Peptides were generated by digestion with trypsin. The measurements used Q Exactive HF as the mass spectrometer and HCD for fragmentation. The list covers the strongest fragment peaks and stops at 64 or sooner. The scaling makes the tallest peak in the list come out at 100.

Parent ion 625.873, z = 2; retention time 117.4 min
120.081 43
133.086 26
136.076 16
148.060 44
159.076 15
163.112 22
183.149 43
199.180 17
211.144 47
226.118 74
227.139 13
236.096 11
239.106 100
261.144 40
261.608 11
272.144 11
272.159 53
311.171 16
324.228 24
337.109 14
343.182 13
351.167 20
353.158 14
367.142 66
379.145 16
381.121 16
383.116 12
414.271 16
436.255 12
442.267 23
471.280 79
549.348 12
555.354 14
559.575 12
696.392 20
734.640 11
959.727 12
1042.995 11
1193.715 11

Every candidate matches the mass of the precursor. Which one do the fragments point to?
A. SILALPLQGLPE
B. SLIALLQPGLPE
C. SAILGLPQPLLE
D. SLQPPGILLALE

C: SAILGLPQPLLE. The b and y ions that match come to 1 for A, 1 for B, 8 for C and 2 for D.

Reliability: very high
Fragment matches:
mz,ion
148.060,y1
261.144,y2
471.280,y4
696.392,y6
159.076,b2
272.159,b3
442.267,b5
555.354,b6
414.271,a5
324.228,internal-PLL
436.255,internal-LPQP